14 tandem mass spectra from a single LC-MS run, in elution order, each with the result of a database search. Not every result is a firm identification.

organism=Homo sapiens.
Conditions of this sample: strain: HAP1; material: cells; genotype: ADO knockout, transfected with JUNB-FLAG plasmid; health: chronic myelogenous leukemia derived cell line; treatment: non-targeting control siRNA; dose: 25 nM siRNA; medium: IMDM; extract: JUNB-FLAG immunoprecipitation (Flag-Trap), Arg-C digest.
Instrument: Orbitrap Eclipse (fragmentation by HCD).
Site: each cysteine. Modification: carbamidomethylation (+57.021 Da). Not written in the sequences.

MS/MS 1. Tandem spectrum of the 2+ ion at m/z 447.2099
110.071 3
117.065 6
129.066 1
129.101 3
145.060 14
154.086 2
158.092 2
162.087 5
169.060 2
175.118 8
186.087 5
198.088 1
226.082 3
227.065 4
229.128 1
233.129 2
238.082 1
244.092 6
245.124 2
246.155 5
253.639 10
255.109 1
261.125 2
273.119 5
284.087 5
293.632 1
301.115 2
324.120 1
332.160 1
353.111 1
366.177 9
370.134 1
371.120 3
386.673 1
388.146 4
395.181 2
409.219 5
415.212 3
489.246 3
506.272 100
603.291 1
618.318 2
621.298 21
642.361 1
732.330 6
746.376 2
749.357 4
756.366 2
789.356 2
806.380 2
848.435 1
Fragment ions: [(117.065, "a2"), (145.060, "b2"), (158.092, "y1-NH3"), (175.118, "y1"), (186.087, "internal GQ"), (229.128, "y2-NH3"), (233.129, "internal PY-CO"), (244.092, "internal QD"), (245.124, "a3"), (246.155, "y2"), (253.639, "y4++"), (255.109, "b3-H2O"), (261.125, "internal PY"), (273.119, "b3"), (301.115, "internal GQD"), (332.160, "internal PYA"), (366.177, "y6-H2O++"), (370.134, "b4-H2O"), (371.120, "b4-NH3"), (388.146, "b4"), (395.181, "y7-NH3++"), (409.219, "y3"), (489.246, "y4-NH3"), (506.272, "y4"), (603.291, "y5-H2O"), (621.298, "y5"), (732.330, "y6-NH3"), (749.357, "y6"), (789.356, "y7-NH3"), (806.380, "y7")]
Match: SGQDPYAR
Conf.: 0.99
Modifications: none | Intensity explained: 84% | Protein match: Polypeptide N-acetylgalactosaminyltransferase 2 (GALNT2, Q10471) | Stretches of unproven order: none

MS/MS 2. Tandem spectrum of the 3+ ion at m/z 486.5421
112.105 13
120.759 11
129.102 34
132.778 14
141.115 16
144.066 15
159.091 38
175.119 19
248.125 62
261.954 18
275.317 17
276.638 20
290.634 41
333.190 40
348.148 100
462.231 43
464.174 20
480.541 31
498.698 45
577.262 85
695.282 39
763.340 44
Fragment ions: [(159.091, "immonium W"), (175.119, "y1"), (290.634, "b6++"), (333.190, "y3"), (348.148, "b7++"), (462.231, "y4"), (480.541, "precursor-H2O+++"), (498.698, "b9++"), (577.262, "y5"), (695.282, "b7"), (763.340, "y6")]
Match: GGRDHGDWDEASR
Conf.: 0.99
Modifications: none | Intensity explained: 69% | Protein match: Protein CREG1 (CREG1, O75629) | Stretches of unproven order: G1-G6, A11-S12

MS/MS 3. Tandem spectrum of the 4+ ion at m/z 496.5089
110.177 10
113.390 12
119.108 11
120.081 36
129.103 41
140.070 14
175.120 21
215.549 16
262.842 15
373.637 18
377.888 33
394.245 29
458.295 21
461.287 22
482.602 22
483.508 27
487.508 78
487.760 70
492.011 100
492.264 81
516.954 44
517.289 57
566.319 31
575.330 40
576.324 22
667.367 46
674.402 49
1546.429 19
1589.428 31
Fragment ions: [(120.081, "immonium F"), (175.120, "y1"), (377.888, "y10+++"), (394.245, "y7++"), (458.295, "y8++"), (461.287, "y4"), (492.011, "precursor-H2O++++"), (492.264, "precursor-NH3++++"), (516.954, "y14+++"), (517.289, "y14+++ isotope"), (575.330, "y5"), (667.367, "y12++"), (674.402, "y6")]
Match: EGTFSKSDSEKIVNGTKR
Conf.: 0.99
Modifications: none | Intensity explained: 57% | Protein match: Telomere-associated protein RIF1 (RIF1, Q5UIP0) | Stretches of unproven order: E1-F4, S5-K6, S7-D8, S9-E10, G15-K17

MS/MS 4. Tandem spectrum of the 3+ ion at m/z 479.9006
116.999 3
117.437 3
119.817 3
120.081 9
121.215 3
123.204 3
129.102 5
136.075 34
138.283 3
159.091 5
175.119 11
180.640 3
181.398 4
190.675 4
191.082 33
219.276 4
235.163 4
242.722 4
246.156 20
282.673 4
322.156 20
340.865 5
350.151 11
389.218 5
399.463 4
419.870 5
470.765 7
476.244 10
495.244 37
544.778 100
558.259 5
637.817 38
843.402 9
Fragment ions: [(136.075, "immonium Y"), (159.091, "immonium W"), (175.119, "y1"), (246.156, "y2"), (322.156, "a2"), (350.151, "b2"), (495.244, "y9++"), (544.778, "y10++"), (637.817, "y11++")]
Match: YWVSGRNEAEAR
Conf.: 0.90
Modifications: none | Intensity explained: 66% | Protein match: Valine--tRNA ligase (VARS1, P26640) | Stretches of unproven order: S4-E10

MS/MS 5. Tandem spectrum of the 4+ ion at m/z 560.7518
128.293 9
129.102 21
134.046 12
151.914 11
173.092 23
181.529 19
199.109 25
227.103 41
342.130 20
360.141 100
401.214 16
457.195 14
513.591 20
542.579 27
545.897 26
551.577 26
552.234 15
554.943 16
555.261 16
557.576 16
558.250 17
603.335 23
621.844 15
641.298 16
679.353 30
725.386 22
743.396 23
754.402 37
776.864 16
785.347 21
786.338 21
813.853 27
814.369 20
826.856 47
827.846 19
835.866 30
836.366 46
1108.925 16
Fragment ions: [(134.046, "y1"), (342.130, "y3-H2O"), (360.141, "y3"), (557.576, "b14+++"), (785.347, "b13++"), (826.856, "b14-H2O++"), (835.866, "b14++"), (836.366, "b14++ isotope")]
Match: CEGHVKIYHGNCNTPIPED
Conf.: 0.60

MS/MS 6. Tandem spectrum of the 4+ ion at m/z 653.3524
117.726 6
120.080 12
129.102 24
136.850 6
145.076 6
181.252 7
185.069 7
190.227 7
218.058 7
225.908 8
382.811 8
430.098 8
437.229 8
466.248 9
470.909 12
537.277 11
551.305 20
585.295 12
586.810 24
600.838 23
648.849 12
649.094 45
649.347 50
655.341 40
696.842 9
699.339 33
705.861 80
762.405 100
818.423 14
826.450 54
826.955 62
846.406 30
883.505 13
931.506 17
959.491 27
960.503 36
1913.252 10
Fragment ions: [(120.080, "immonium F"), (437.229, "y11+++"), (470.909, "y12+++"), (537.277, "y9++"), (551.305, "y14+++"), (585.295, "b5"), (586.810, "y10++"), (600.838, "b10++"), (648.849, "precursor-H2O++++"), (649.094, "precursor-NH3++++"), (649.347, "precursor-NH3++++ isotope"), (655.341, "y11++"), (699.339, "b6"), (705.861, "y12++"), (762.405, "y13++"), (826.450, "y14++"), (826.955, "y14++ isotope"), (846.406, "b7"), (959.491, "b8")]
Match: ARVEENFLKLTHVQRQEAAQSR
Conf.: 0.90
Modifications: none | Intensity explained: 77% | Protein match: PAT complex subunit CCDC47 (CCDC47, Q96A33) | Stretches of unproven order: A1-E5, Q14-R22

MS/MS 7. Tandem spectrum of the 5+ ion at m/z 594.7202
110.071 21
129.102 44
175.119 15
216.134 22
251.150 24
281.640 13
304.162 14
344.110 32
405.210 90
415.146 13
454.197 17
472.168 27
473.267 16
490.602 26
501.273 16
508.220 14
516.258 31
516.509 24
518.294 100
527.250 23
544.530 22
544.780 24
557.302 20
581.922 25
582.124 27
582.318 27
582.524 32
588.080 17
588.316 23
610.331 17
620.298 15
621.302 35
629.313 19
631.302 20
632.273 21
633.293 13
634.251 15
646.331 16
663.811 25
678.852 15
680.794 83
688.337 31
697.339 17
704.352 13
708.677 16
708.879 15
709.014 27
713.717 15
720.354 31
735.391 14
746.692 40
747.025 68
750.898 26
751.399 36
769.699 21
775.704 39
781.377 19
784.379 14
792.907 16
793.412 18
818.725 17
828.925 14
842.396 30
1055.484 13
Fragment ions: [(110.071, "immonium H"), (175.119, "y1"), (251.150, "b2"), (281.640, "b5++"), (473.267, "b9++"), (490.602, "y12+++"), (508.220, "y4"), (544.780, "y9-H2O++"), (557.302, "y5-CH4SO"), (581.922, "precursor-CH4SO^5"), (582.124, "precursor-CH4SO^5 isotope"), (610.331, "y10++"), (621.302, "y5"), (678.852, "y11++"), (704.352, "b7"), (735.391, "y12++"), (750.898, "b15++"), (751.399, "b15++ isotope"), (792.907, "y13++"), (793.412, "y13++ isotope")]
Match: HLSSHAAKLGAQLADLHLDNKKLGEM[Oxidation]R
Conf.: 0.90
Modifications: oxidation on M26 | Intensity explained: 25% | Protein match: Ketosamine-3-kinase (FN3KRP, Q9HA64) | Stretches of unproven order: H1-L2, S3-H5, K8-L9, G10-A14, L18-K22, G24-M26

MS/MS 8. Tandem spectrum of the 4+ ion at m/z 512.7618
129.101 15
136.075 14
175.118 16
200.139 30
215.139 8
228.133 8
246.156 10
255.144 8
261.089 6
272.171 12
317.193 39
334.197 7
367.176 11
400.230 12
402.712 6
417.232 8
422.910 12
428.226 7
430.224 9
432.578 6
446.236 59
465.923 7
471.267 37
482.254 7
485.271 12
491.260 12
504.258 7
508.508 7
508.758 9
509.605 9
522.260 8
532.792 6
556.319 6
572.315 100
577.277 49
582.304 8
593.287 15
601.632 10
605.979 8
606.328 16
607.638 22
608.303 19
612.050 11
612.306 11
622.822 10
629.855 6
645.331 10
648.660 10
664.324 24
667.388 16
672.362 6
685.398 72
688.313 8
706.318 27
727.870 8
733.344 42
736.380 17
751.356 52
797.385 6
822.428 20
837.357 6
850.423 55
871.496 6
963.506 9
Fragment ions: [(175.118, "y1"), (200.139, "a2"), (228.133, "b2"), (246.156, "y2"), (317.193, "y3"), (428.226, "y4-H2O"), (446.236, "y4"), (485.271, "b4"), (491.260, "b12+++"), (508.508, "precursor-NH3++++"), (508.758, "precursor-NH3++++ isotope"), (577.277, "y5"), (601.632, "b15+++"), (607.638, "y15+++"), (645.331, "y16+++"), (688.313, "y6-H2O"), (706.318, "y6"), (727.870, "b12-NH3++"), (736.380, "b12++"), (837.357, "y7")]
Match: NIKEAREKLEMEMEAAR
Conf.: 0.99
Modifications: none | Intensity explained: 33% | Protein match: Non-POU domain-containing octamer-binding protein (NONO, Q15233) | Stretches of unproven order: K3-E4, A5-E10
Further peaks fit a co-eluting peptide: RCLYASVLTAQPR (3+, m/z 512.28): y2 272.171, y3 400.230, b3 430.224, y4 471.267, y5 572.315, b4 593.287, b5 664.324, y6 685.398, b6 751.356, b7 850.423, y8 871.496, b8 963.506

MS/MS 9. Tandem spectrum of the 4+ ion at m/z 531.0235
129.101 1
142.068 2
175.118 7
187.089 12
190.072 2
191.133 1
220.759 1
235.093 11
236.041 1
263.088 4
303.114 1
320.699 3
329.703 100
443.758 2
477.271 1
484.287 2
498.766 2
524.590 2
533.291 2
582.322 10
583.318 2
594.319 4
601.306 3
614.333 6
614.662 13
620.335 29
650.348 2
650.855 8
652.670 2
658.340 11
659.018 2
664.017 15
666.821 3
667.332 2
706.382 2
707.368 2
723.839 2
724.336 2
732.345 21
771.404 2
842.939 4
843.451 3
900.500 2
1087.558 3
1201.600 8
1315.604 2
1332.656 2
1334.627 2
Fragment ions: [(175.118, "y1"), (235.093, "a2"), (263.088, "b2"), (303.114, "internal MNG"), (320.699, "y5-H2O++"), (329.703, "y5++"), (443.758, "y7++"), (484.287, "internal IDVR"), (582.322, "y15+++"), (620.335, "y16+++"), (664.017, "y17+++"), (706.382, "y12-NH3++"), (723.839, "b13-NH3++"), (724.336, "b13-NH3++ isotope"), (732.345, "b13++")]
Match: MMNGMKLSGREIDVRIDR
Conf.: 0.90
Modifications: none | Intensity explained: 65% | Protein match: Heterogeneous nuclear ribonucleoprotein M (HNRNPM, P52272) | Stretches of unproven order: G4-E11, I12-D13, V14-D17

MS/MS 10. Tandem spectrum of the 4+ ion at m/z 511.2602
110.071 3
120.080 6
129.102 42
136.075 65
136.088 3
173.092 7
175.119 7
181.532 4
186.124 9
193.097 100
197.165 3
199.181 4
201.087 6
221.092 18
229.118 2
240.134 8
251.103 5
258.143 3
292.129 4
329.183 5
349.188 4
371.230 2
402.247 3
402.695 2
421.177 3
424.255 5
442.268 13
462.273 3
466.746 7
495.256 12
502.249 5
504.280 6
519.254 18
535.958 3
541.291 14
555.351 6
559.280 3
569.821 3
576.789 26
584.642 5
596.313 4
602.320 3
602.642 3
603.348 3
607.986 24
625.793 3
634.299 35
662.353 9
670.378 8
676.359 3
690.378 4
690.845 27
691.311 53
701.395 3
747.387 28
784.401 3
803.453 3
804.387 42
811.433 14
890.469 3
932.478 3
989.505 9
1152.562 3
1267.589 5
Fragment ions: [(136.075, "immonium Y"), (173.092, "internal AE-CO"), (175.119, "y1"), (186.124, "internal GK"), (193.097, "a2"), (201.087, "internal AE"), (221.092, "b2"), (229.118, "internal ID"), (240.134, "internal EK-H2O"), (258.143, "internal EK"), (292.129, "b3"), (329.183, "internal AEK"), (349.188, "internal YGK"), (371.230, "internal EKL"), (402.695, "y7++"), (421.177, "b4"), (442.268, "internal AEKL"), (462.273, "internal YGKL"), (466.746, "y8++"), (495.256, "y9++"), (519.254, "y4"), (541.291, "y14+++"), (576.789, "y10++"), (607.986, "y16+++"), (625.793, "y11-NH3++"), (634.299, "y11++"), (662.353, "b6"), (676.359, "b12++"), (690.845, "y12++"), (691.311, "y6"), (747.387, "y13++"), (804.387, "y7"), (811.433, "y14++"), (890.469, "b8"), (932.478, "y8"), (989.505, "y9"), (1152.562, "y10"), (1267.589, "y11")]
Match: GYAEKLIDYGKLGDTNER
Conf.: 0.99
Modifications: none | Intensity explained: 81% | Protein match: Large ribosomal subunit protein bL17m (MRPL17, Q9NRX2) | Stretches of unproven order: G1-Y2, G13-D14, T15-E17

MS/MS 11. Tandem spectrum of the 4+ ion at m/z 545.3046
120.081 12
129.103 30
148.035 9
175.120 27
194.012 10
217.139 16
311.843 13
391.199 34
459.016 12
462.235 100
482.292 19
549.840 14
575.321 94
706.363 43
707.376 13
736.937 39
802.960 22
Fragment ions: [(120.081, "immonium F"), (175.120, "y1"), (391.199, "y3"), (462.235, "y4"), (575.321, "y5"), (706.363, "y6"), (736.937, "b13++")]
Match: KNGIIKTDKVFEVMLATDR
Conf.: 0.90
Modifications: none | Intensity explained: 69% | Protein match: Protein-L-isoaspartate(D-aspartate) O-methyltransferase (PCMT1, P22061) | Stretches of unproven order: K1-V13, T17-D18

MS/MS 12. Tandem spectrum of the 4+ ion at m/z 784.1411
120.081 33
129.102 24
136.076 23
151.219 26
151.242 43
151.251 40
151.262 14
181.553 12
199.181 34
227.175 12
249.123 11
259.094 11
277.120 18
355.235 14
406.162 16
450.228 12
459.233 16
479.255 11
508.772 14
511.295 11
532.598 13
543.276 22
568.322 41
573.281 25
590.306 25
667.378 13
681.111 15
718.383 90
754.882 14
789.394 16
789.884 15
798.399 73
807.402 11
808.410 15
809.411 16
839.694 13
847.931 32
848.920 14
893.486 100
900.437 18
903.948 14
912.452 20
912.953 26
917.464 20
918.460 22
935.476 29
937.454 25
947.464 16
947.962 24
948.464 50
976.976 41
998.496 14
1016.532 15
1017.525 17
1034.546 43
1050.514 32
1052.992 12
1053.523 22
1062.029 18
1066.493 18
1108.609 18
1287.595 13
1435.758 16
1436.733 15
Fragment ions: [(120.081, "immonium F"), (249.123, "internal FT"), (259.094, "internal EE"), (277.120, "internal FE"), (406.162, "internal FEE"), (459.233, "b9-H2O++"), (479.255, "y13+++"), (508.772, "b10-H2O++"), (511.295, "y9++"), (532.598, "y14+++"), (543.276, "internal PTESK"), (568.322, "y5"), (573.281, "b6-NH3"), (590.306, "b6"), (718.383, "y13++"), (789.394, "y14-H2O++"), (789.884, "y14-NH3++"), (798.399, "y14++"), (847.931, "y15++"), (893.486, "y8"), (903.948, "y16-NH3++"), (912.452, "y16++"), (912.953, "y16++ isotope"), (917.464, "b9-H2O"), (918.460, "b9-H2O isotope"), (935.476, "b9"), (976.976, "y17++"), (1016.532, "b10-H2O"), (1017.525, "b10-NH3"), (1034.546, "b10"), (1050.514, "y18++"), (1108.609, "y10"), (1435.758, "y13")]
Match: QAGPHVPFTVFEEVCPTESKPEVPQAPR
Conf.: 0.90
Modifications: only the fixed ones | Intensity explained: 60% | Protein match: Separin (ESPL1, Q14674) | Stretches of unproven order: Q1-V6, P7-T9, P16-E18, P21-V23, P24-R28

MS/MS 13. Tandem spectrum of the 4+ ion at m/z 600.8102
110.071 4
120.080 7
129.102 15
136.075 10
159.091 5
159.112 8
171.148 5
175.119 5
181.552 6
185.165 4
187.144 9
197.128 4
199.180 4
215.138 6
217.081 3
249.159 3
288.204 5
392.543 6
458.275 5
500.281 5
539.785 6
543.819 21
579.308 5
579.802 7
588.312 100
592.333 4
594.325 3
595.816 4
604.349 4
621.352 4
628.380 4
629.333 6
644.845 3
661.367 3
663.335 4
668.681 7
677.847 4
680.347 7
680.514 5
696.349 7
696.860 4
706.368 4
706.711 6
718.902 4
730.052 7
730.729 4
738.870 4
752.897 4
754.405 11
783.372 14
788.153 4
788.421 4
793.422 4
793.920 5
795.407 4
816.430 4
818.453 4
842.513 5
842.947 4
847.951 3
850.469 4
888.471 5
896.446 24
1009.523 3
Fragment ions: [(120.080, "immonium F"), (136.075, "immonium Y"), (175.119, "y1"), (187.144, "internal IT-CO"), (197.128, "internal IT-H2O"), (215.138, "internal IT"), (217.081, "internal TD"), (392.543, "y10+++"), (539.785, "y9++"), (579.308, "y10-H2O++"), (579.802, "y10-NH3++"), (588.312, "y10++"), (696.349, "y12++"), (752.897, "y13++"), (783.372, "b7"), (818.453, "y7"), (896.446, "b8"), (1009.523, "b9")]
Match: KGTYFDAIITDPPYGIRESTR
Conf.: 0.90
Modifications: none | Intensity explained: 48% | Protein match: tRNA (guanine(10)-N(2))-methyltransferase TRMT11 (TRMT11, Q7Z4G4) | Stretches of unproven order: K1-A7, T10-D11, P13-Y14, G15-T20

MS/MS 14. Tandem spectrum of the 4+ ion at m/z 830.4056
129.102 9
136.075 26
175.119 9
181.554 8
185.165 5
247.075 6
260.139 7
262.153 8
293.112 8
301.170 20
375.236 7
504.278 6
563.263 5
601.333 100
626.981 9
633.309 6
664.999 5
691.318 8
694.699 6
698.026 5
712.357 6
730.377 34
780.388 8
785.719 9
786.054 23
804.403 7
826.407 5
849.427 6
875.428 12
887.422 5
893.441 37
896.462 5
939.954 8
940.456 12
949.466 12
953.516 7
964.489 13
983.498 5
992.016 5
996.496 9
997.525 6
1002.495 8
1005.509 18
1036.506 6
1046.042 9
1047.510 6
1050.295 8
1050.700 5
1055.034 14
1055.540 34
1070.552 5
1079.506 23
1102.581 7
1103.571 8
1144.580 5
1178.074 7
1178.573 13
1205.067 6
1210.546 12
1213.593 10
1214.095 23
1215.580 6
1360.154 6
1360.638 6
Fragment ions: [(136.075, "immonium Y"), (175.119, "y1"), (247.075, "internal MD"), (262.153, "y2"), (293.112, "internal YE"), (301.170, "y5++"), (375.236, "y3"), (504.278, "y4"), (601.333, "y5"), (730.377, "y6"), (780.388, "y27++++"), (785.719, "b21+++"), (786.054, "b21+++ isotope"), (826.407, "b14++"), (875.428, "y7-H2O"), (893.441, "y7"), (939.954, "b17-H2O++"), (940.456, "b17-NH3++"), (996.496, "b18-H2O++"), (1005.509, "b18++"), (1046.042, "b19-H2O++"), (1055.034, "b19++"), (1055.540, "b19++ isotope"), (1079.506, "y9"), (1178.074, "b21++"), (1178.573, "b21++ isotope"), (1210.546, "y10"), (1213.593, "b22++"), (1214.095, "b22++ isotope")]
Match: EAEFTKSIAKFFDHSGTLVMDAYEPEISR
Conf.: 0.90
Modifications: none | Intensity explained: 69% | Protein match: Signal peptidase complex subunit 2 (SPCS2, Q15005) | Stretches of unproven order: E1-A2, E3-H14, S15-L18